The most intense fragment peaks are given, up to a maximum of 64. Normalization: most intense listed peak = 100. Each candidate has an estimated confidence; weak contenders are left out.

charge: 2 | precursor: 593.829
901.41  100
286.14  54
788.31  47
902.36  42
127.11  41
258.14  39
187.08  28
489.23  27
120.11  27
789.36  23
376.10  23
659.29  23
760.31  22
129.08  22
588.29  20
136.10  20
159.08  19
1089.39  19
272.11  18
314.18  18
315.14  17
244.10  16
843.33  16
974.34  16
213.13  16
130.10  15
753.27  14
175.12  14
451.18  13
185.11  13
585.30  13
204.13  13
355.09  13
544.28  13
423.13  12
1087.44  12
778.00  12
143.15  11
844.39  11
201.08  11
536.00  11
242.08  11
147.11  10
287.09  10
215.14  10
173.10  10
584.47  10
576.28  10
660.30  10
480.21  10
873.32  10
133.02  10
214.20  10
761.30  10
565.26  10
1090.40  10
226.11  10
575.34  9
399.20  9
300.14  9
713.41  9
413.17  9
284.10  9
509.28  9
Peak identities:
m/z 147.11: y1
m/z 376.10: y3
m/z 489.23: y4
m/z 588.29: y5
m/z 659.29: y6
m/z 788.31: y7
m/z 901.41: y8
m/z 451.18: y8^2
m/z 1087.44: y9
m/z 544.28: y9^2
m/z 286.14: b2
m/z 399.20: b3
m/z 129.08: y1-18
m/z 258.14: a2
m/z 159.08: imm. W
m/z 660.30: y6+i
m/z 789.36: y7+i
m/z 902.36: y8+i
Likeliest peptide: VWIEAVLGD[+57.0215]K [70%]
Observed mass: 1185.643 Da

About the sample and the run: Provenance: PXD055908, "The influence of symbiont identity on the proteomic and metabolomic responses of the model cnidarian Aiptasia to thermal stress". Species of origin: Exaiptasia diaphana. The study asks how the identity of the dinoflagellate symbiont (native Breviolum minutum versus non-native Symbiodinium microadriaticum or Durusdinium trenchii) shapes the host proteome and metabolome response of the anemone Aiptasia to heat stress. Inoculated anemones were kept at control temperature or ramped to 32 °C, with 5 replicate jars per symbiont and temperature, and the host fraction was analysed. Sample conditions: material: host tissue fraction (symbionts removed). enzyme=trypsin. Fragmentation: HCD; instrument: Orbitrap Fusion Lumos. MS2 resolution: low (0.5 m/z tolerance).